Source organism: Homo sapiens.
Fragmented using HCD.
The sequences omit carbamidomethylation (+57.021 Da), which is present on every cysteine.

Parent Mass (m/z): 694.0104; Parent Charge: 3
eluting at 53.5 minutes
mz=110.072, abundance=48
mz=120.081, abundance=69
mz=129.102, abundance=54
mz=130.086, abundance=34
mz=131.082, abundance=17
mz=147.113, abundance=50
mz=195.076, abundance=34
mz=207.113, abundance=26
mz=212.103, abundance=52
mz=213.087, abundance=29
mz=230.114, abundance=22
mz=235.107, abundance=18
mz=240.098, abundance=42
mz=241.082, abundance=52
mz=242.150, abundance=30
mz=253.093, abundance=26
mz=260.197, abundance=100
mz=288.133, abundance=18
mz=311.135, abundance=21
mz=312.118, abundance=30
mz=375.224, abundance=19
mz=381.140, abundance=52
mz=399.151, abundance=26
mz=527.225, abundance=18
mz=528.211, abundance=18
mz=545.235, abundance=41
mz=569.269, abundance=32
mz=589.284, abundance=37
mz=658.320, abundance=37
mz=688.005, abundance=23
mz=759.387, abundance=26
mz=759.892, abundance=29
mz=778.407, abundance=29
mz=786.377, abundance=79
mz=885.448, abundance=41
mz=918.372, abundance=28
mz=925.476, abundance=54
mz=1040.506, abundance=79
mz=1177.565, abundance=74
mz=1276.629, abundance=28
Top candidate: QEASFLQVHDFFQQDLK (0.99)
Elemental formula: C95H138N24O29 | Monoisotopic mass: 2079.0062 Da | Backbone bonds with an ion: 9 of 16 | Protein: Voltage-dependent calcium channel gamma-4 subunit (CACNG4, Q9UBN1) | Position in protein: 296-312 | Neutral mass: 2079.009 Da | Residues the ladder does not order: Q1-F5, L6-Q7, F12-Q14
Labelled peaks: y2 = 260.197; b9 = 1040.506; b7-H2O = 786.377; y9 = 1177.565; imm F = 120.081; y1-H2O = 129.102; y7 = 925.476; b2-NH3 = 241.082; y1 = 147.113; imm H = 110.072; b2-H2O = 240.098; b8-H2O = 885.448; b5-H2O = 545.235; y9++ = 589.284; b6-H2O = 658.320; y1-NH3 = 130.086; b10-H2O++ = 569.269; b3-NH3 = 312.118; internal LQ = 242.150; y12++ 13C = 759.892; y6 = 778.407; y10 = 1276.629; internal SF-CO = 207.113; y12++ = 759.387; internal HD = 253.093; b4-NH3 = 399.151; parent-H2O+++ = 688.005; a2 = 230.114; b3-H2O = 311.135; y3 = 375.224; internal SF = 235.107